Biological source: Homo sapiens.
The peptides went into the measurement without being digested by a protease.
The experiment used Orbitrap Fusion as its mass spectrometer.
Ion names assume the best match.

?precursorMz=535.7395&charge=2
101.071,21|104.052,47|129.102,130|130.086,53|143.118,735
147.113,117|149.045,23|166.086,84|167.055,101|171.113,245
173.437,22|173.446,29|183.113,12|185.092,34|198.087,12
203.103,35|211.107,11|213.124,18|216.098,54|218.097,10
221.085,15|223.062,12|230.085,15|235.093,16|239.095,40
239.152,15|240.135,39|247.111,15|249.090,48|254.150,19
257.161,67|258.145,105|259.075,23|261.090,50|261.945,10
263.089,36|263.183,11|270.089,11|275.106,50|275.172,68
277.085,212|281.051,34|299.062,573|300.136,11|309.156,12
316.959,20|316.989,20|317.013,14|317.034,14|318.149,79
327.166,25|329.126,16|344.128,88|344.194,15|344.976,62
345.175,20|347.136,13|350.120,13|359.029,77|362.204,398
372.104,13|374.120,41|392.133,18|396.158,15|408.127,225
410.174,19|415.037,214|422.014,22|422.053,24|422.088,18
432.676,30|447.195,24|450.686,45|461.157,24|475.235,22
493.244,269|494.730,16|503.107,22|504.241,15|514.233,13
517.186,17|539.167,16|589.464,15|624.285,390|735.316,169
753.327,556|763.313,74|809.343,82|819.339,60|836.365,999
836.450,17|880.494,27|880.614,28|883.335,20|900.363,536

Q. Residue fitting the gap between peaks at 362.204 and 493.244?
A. Observed 131.040, residue mass 131.040, matched to methionine (M).

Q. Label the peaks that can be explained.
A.
  147.113 y1
  275.172 y2
  362.204 y3
  493.244 y4
  624.285 y5
  753.327 y6
  900.363 y7
  450.686 y7^2+
  171.113 b2
  318.149 b3
  447.195 b4
  129.102 y1-H2O
  130.086 y1-NH3
  257.161 y2-H2O
  258.145 y2-NH3
  344.194 y3-H2O
  345.175 y3-NH3
  475.235 y4-H2O
  735.316 y6-H2O
  836.365 y7-CH4SO
  883.335 y7-NH3
  254.150 b3-CH4SO
  300.136 b3-H2O
  514.233 b5-CH4SO
  143.118 a2
  198.087 internal SQ-H2O
  216.098 internal SQ
  235.093 internal MM-CO
  247.111 internal VM(ox)
  249.090 internal M(ox)E-CO
  259.075 internal M(ox)E-H2O
  261.090 internal EM
  263.089 internal MM
  277.085 internal M(ox)E
  329.126 internal MSQ-H2O
  347.136 internal MSQ
  350.120 internal MMS
  374.120 internal EMM-H2O
  392.133 internal EMM
  408.127 internal M(ox)EM
  539.167 internal M(ox)EMM
  101.071 imm Q
  104.052 imm M

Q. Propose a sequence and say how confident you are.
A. AVM(ox)EMMSQK
Est. probability: 99%

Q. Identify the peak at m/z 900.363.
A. m/z 900.363 is assigned as y7, that is, the last 7 residues (MEMMSQK), charge 1+.

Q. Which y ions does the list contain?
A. y1, y2, y3, y4, y5, y6 and y7.

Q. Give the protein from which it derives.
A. Prefoldin subunit 5 (PFDN5, Q99471), residues 130 to 138.

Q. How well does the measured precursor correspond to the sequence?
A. Theoretical m/z = 535.7376, thus error = +3.6 ppm.